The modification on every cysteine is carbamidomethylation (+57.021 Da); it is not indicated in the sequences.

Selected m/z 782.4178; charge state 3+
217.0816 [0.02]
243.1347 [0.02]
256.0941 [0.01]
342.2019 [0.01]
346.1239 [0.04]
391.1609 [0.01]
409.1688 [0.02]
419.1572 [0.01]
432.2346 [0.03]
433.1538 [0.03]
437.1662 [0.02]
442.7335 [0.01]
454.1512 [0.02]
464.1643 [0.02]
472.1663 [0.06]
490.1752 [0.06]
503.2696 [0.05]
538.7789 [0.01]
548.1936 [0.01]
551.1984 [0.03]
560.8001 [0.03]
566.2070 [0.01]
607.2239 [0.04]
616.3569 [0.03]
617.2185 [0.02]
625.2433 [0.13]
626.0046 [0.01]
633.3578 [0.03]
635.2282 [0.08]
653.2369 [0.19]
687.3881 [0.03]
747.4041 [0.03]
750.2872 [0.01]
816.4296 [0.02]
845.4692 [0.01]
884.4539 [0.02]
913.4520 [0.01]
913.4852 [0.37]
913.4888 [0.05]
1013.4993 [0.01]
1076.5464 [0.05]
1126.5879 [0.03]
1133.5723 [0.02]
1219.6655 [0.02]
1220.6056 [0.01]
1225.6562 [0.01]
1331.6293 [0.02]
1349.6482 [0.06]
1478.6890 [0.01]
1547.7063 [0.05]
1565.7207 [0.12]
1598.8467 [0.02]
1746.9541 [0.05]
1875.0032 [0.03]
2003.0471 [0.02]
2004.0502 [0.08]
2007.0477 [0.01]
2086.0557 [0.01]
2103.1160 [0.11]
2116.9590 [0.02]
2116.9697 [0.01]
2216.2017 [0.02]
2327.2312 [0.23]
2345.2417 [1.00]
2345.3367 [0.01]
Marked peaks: 2345.2417 is p | 2103.1160 is y18 | 2004.0502 is y17 | 1746.9541 is y15 | 633.3578 is y5 | 1126.5879 is y9 | 1875.0032 is y16 | 747.4041 is y6 | 560.8001 is b10++ | 2216.2017 is y19 | 884.4539 is y7 | 1598.8467 is b14 | 243.1347 is b2 | 1219.6655 is b11 | 2086.0557 is b18 | 1013.4993 is y8 | 442.7335 is y7++ | 845.4692 is y14++ | 342.2019 is b3 | 1225.6562 is y10
Suggested sequence: ELVEQGHTLLVIEHNPEFIK (very high, 99%)
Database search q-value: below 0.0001 | Protein: UvrABC system protein A (Amuc_2176, B2UPV5) | Location: 879-898 | Species: Akkermansia muciniphila
Likely co-fragmented peptide: SEESGYPEALAWAR, 2+, precursor 783.36. Ions: 217.0816 is b2 | 346.1239 is b3 | 432.2346 is y3 | 433.1538 is b4 | 490.1752 is b5 | 503.2696 is y4 | 616.3569 is y5 | 653.2369 is b6 | 687.3881 is y6 | 750.2872 is b7 | 816.4296 is y7 | 913.4852 is y8 | 1076.5464 is y9 | 1133.5723 is y10 | 1220.6056 is y11 | 1349.6482 is y12 | 1478.6890 is y13

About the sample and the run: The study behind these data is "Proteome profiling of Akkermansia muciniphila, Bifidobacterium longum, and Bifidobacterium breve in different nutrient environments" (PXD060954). The biological source of the sample is Akkermansia muciniphila ATCC BAA-835. Sample conditions: strain: ATCC BAA-835; treatment: monoculture; medium: BHI base medium; material: cell pellet; time: 24 h. Peptides were generated by digestion with trypsin. Analysis was carried out on timsTOF Pro.